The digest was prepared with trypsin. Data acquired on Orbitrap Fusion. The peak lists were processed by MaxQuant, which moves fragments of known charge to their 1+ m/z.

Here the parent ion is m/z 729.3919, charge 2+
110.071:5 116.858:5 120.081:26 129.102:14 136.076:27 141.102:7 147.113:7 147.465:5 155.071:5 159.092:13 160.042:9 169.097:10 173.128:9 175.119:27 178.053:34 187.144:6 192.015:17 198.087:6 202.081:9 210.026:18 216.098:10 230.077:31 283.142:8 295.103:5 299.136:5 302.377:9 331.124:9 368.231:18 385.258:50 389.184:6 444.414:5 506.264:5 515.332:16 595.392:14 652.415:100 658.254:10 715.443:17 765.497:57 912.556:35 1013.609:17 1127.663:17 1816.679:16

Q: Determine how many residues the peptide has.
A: 13 amino acid residues.

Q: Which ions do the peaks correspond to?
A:
y1	175.119
y3	385.258
y5	595.392
y6	652.415
y7	765.497
y8	912.556
y9	1013.609
y10	1127.663
b2	230.077
b3	331.124
y3-NH3	368.231
a2	202.081
internal TN-H2O	198.087
internal TN	216.098
imm F	120.081

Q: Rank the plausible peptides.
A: NDTNTFLGPIPLR
Conf.: very high, 99%
Not ruled out: none

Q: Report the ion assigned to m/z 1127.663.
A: You are looking at y10 at m/z 1127.663, which corresponds to the last 10 residues (NTFLGPIPLR), charge 1+.

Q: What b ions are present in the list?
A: b2 and b3.